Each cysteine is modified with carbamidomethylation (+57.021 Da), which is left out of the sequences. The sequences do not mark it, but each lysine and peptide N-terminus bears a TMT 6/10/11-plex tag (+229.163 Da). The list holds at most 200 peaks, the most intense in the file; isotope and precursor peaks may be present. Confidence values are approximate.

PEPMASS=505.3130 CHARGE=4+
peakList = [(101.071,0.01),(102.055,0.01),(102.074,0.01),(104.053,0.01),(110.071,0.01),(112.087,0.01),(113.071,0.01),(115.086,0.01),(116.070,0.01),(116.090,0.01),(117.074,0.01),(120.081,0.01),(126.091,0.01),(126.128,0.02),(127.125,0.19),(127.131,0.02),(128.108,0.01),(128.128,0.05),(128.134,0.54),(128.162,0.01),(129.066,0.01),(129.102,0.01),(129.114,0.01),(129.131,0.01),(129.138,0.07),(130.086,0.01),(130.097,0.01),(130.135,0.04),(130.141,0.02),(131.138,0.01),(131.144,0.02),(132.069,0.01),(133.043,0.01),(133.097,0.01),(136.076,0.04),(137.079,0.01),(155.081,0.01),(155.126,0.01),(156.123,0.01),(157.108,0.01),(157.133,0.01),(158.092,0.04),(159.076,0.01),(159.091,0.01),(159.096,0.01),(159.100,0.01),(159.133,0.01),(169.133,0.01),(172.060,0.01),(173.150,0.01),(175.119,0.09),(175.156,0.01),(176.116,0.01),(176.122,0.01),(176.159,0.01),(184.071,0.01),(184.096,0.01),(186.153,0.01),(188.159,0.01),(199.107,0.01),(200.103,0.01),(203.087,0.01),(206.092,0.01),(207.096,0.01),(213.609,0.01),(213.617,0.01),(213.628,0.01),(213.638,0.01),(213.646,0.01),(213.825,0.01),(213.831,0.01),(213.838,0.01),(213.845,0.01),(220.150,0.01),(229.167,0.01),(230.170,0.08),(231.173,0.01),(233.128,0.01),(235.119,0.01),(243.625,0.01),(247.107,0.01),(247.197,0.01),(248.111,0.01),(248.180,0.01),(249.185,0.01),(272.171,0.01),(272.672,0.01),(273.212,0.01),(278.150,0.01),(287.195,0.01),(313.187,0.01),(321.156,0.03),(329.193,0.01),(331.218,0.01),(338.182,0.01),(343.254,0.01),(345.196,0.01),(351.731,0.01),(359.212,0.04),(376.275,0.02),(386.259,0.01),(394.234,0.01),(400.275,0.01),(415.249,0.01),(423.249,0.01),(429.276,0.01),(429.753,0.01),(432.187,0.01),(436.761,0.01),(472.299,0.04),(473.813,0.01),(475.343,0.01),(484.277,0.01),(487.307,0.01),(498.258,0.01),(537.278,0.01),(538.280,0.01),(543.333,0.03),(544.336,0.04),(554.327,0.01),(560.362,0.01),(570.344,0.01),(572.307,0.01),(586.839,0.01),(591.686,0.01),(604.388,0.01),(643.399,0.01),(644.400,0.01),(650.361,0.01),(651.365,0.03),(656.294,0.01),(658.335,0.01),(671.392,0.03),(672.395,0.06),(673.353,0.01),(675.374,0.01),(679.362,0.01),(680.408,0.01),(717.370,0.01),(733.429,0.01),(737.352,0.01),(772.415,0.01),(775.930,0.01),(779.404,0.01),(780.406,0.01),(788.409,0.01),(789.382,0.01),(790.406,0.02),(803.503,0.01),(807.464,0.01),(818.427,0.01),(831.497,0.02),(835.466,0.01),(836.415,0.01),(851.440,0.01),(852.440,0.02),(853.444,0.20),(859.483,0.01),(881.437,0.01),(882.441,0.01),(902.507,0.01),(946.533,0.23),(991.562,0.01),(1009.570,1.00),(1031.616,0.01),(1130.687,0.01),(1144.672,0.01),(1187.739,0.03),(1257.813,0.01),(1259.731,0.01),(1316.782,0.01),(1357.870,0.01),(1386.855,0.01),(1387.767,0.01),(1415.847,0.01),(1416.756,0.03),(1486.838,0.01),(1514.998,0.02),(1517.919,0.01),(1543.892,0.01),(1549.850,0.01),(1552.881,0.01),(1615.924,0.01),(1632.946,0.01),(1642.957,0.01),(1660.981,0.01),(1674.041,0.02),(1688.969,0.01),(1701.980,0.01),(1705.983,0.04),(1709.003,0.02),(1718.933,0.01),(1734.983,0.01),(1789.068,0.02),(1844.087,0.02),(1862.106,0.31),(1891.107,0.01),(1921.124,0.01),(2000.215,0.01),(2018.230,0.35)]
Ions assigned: 376.275 is y1, 475.343 is y2, 604.388 is y3, 733.429 is y4, 1187.739 is y6, 1316.782 is y7, 1674.041 is y8, 345.196 is b1, 351.731 is b2++, 831.497 is b3, 429.276 is b5+++, 1543.892 is b7, 1642.957 is b8, 803.503 is a3, 2018.230 is parent, 102.055 is Imm-E, 230.170 is whole tag, 126.128 is reporter, 127.125 is reporter, 127.131 is reporter, 128.128 is reporter, 128.134 is reporter, 129.131 is reporter, 129.138 is reporter, 130.135 is reporter, 130.141 is reporter, 131.138 is reporter, 131.144 is reporter, 231.173 is whole tag isotope
Shortlist:
* DKEPKEEVK | probable, 90%
Modified residues: only the fixed ones | Elemental formula: C79[13C]16H160N16[15N]4O26 | Error: -0.1 ppm | Intensity explained: 34% | Protein match: Caldesmon (CALD1, Q05682)

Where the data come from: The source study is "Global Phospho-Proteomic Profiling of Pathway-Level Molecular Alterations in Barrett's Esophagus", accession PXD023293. The analysed material came from Homo sapiens. Sample conditions: material: esophageal biopsy; multiplexed: Barrett's esophagus, paired adjacent normal and non-Barrett's control biopsies. Enzyme: trypsin. Acquisition was done on Q Exactive HF-X. Fragment m/z values are singly charged equivalents where a charge could be assigned, and as recorded otherwise.